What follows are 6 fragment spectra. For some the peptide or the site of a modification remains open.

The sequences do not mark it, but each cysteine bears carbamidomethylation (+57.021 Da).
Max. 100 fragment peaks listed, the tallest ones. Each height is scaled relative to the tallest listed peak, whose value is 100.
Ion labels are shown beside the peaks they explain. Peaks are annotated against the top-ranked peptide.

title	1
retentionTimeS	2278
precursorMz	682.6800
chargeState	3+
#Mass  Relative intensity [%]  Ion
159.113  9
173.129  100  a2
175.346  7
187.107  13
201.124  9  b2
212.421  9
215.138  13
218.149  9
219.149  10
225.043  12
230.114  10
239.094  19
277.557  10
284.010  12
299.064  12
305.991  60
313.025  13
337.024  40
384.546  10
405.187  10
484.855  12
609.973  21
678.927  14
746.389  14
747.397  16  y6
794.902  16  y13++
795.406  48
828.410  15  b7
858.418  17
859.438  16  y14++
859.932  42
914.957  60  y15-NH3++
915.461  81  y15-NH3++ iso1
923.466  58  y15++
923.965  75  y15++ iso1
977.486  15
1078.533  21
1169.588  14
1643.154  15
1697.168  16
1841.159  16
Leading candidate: SIQEIQELDKDDESLRK
Reliability: likely
Neutral mass: 2045.018 Da

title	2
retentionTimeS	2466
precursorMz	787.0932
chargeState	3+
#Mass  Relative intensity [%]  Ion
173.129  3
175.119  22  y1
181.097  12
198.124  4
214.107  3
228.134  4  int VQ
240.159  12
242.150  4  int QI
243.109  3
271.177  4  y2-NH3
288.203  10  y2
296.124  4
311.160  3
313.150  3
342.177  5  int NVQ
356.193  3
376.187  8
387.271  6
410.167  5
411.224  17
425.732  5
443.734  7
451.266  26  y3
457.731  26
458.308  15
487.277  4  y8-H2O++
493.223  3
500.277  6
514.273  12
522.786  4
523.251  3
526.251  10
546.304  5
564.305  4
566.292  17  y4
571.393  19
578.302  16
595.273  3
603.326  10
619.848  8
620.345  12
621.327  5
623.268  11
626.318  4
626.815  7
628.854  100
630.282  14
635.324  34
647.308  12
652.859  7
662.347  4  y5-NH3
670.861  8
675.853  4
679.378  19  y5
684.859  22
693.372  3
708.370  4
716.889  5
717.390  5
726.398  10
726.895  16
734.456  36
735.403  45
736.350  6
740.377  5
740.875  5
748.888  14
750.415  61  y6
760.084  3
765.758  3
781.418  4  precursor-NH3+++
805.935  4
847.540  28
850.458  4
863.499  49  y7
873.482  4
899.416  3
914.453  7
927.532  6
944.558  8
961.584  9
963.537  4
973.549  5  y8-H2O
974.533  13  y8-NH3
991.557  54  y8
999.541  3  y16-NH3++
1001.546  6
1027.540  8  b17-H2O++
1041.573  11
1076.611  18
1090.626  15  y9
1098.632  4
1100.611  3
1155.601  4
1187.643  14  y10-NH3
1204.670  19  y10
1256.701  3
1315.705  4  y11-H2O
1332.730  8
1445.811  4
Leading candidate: GRMRFHKLQ(deam)NVQIALDYLR
Reliability: possible
Other contenders: GR(cit)MRFHKLQNVQIALDYLR, unlikely; GRMRFHKLQNVQIALDYLR at M+1, unlikely
Organism: Homo sapiens | Neutral mass: 2358.258 Da

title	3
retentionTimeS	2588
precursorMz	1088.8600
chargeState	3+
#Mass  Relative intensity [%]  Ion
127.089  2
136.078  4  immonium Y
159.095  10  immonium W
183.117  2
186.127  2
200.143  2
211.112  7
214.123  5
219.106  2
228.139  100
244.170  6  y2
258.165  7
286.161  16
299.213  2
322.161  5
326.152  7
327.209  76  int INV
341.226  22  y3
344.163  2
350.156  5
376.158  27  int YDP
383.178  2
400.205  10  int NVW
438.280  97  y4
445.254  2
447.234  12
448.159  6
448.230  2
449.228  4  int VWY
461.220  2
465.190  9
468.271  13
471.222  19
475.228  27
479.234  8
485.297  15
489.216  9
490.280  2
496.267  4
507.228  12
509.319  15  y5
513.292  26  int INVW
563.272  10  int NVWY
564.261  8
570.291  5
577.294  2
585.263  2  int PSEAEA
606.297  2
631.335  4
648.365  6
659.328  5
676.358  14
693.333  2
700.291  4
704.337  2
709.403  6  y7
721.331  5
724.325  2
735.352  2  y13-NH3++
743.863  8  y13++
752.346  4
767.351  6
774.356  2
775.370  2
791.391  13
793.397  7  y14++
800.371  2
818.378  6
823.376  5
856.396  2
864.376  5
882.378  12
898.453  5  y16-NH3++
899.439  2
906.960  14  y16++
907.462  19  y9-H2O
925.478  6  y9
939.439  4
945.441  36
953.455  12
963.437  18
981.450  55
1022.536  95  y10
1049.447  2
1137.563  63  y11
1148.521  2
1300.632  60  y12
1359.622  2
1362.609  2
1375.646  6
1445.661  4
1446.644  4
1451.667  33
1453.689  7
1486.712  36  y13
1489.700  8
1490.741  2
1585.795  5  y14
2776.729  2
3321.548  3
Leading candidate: (carb)-RISVDEALQHPYINVWYDPSEAEAPPPK
Reliability: possible
Neutral mass: 3263.558 Da

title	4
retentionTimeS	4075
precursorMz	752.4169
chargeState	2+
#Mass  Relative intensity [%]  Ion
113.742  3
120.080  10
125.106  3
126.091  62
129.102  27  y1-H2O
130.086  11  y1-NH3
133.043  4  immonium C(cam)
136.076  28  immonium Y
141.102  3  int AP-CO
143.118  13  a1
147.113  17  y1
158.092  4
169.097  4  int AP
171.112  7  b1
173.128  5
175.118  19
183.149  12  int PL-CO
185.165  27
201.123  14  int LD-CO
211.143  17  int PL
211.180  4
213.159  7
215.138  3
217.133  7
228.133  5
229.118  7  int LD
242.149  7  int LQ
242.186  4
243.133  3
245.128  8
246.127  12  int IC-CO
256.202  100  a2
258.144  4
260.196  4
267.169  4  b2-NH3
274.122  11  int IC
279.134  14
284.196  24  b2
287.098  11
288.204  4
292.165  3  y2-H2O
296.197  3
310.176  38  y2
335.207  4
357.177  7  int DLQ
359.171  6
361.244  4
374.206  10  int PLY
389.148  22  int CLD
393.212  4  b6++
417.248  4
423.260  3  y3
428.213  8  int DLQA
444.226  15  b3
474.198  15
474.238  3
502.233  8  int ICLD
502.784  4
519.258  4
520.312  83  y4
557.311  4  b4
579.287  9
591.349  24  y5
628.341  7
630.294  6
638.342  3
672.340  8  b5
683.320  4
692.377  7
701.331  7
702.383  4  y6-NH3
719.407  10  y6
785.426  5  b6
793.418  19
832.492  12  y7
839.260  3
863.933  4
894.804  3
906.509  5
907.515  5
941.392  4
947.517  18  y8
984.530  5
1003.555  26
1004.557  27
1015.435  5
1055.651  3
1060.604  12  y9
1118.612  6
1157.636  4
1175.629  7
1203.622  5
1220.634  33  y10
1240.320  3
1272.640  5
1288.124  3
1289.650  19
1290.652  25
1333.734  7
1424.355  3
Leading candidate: (ac)-KICLDLQAPLYK
Reliability: confident
Mods: acetylation on the N-terminus | Molecular formula: C69H114N16O19S | Organism: Homo sapiens | Neutral mass: 1502.819 Da

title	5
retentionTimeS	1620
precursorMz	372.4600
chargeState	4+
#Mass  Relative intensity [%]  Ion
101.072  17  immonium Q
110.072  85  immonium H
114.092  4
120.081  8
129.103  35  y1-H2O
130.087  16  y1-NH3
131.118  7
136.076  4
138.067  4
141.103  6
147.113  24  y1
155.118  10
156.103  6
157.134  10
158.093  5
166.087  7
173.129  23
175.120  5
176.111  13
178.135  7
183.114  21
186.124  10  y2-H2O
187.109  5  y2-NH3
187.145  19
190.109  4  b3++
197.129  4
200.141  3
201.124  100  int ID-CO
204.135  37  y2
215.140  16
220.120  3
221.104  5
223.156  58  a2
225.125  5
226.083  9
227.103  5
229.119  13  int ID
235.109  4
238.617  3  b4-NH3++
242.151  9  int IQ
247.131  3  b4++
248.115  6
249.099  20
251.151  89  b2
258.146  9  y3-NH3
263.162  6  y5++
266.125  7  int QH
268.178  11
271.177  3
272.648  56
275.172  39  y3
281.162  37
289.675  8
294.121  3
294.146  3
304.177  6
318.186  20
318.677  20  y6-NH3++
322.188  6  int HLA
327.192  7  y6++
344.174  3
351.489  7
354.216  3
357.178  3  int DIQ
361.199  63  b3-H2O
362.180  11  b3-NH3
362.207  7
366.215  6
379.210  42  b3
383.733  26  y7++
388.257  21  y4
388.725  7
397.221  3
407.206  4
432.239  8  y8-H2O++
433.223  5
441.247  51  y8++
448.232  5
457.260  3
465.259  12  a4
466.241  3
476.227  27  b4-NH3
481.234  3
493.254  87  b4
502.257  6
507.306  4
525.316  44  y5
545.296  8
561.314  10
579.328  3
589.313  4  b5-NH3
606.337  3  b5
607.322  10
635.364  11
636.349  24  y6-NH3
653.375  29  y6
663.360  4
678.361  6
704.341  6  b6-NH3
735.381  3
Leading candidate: HIQNIDIQHLAGK
Reliability: confident
Mods: none | Molecular formula: C65H107N21O19 | Organism: Homo sapiens | Neutral mass: 1485.811 Da

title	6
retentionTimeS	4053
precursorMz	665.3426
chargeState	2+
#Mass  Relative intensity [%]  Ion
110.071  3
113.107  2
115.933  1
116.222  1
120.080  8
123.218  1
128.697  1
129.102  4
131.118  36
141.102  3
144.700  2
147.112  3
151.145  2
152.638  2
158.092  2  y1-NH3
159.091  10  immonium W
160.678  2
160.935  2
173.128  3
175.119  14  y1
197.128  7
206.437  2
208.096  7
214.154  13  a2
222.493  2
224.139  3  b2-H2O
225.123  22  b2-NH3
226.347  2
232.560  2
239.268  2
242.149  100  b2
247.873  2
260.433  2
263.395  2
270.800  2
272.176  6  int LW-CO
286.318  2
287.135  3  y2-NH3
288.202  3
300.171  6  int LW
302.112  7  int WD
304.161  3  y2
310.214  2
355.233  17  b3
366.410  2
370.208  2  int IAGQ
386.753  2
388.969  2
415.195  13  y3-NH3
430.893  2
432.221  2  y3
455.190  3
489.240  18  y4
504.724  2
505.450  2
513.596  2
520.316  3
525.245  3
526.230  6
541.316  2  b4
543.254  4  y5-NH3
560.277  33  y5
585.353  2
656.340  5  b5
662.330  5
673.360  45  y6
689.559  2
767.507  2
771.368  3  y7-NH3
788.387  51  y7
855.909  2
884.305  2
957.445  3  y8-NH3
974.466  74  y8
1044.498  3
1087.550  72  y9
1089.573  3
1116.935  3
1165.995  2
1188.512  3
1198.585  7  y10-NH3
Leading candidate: LQLWDIAGQER at M+1
Reliability: probable
Mods: none | Molecular formula: C59H93N17O18 | Neutral mass: 1328.671 Da (M+1 peak)

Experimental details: Biological source: Homo sapiens. Proteins were cut into peptides with trypsin. Note that fragmentation was by HCD.